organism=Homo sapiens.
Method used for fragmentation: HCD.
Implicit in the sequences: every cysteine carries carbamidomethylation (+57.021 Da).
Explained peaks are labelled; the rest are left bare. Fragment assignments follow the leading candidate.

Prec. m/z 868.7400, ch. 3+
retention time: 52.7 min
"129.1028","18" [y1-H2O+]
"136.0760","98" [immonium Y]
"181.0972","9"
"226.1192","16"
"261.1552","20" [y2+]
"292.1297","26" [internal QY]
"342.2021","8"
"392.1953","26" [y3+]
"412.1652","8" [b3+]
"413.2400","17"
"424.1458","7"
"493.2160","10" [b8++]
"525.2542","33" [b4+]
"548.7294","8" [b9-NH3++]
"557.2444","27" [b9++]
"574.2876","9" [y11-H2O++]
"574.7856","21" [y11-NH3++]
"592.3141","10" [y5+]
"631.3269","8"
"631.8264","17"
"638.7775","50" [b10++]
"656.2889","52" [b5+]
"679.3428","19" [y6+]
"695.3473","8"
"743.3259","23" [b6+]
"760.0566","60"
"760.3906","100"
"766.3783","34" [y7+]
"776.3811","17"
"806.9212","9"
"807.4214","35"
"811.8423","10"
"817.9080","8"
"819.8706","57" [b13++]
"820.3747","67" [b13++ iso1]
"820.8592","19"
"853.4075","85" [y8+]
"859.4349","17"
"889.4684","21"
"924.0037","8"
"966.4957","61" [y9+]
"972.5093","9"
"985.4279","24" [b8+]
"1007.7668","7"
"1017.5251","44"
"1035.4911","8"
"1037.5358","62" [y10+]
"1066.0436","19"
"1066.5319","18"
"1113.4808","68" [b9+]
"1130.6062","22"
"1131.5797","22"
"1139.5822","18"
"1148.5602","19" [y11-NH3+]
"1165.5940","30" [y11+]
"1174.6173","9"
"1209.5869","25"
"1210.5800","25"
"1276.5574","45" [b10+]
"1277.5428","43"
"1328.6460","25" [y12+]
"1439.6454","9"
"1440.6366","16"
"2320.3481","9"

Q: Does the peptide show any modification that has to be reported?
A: Yes; acetylation on the N-terminus.

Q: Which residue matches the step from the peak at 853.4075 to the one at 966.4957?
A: The interval measures 113.0882 and matches leucine or isoleucine (L/I), residue mass 113.0841.

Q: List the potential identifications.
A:
1) [Acetyl]-MHTLMSNQQYYQALSSSSIMNK, very high, 99%